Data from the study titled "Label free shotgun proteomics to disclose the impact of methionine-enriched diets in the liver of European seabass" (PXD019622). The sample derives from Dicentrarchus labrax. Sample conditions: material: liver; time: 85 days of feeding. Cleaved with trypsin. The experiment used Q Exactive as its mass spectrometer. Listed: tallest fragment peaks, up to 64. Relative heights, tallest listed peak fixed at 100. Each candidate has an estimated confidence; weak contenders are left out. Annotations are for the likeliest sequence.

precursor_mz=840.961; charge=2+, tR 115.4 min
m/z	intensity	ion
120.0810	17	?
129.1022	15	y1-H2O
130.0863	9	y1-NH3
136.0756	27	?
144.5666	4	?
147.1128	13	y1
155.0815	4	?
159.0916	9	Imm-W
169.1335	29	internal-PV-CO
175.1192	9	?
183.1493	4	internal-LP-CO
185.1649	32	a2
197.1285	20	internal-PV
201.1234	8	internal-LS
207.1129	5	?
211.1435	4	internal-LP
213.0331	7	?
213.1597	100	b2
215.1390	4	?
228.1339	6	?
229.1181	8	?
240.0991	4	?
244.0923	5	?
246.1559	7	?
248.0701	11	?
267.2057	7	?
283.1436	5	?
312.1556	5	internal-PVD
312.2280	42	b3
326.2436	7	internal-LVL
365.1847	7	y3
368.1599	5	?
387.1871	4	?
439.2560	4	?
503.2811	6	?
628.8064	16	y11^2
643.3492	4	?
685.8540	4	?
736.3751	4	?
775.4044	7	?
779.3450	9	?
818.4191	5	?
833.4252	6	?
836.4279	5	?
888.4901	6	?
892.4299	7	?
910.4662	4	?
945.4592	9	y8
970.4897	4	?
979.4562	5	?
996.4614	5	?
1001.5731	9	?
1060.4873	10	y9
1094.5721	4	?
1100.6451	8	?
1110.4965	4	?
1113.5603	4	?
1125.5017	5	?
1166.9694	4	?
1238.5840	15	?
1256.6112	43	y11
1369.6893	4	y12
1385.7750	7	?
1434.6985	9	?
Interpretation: VLVLPVDGSHWLSMK
Posterior probability: 99%
PTMs: none
Elemental formula: C78H125N19O20S
Calculated mass: 1679.9069 Da
Explained intensity: 57%
Cleavages seen: 7 of 14
From protein: UDP-glucuronosyltransferase (LOC127365858, A0A8C4HYC9)
Residues: 29-43
Species: Dicentrarchus labrax
Neutral mass: 1679.907 Da
Residues whose order the peaks leave open: V1-L2, P5-V6, G8-L12, S13-M14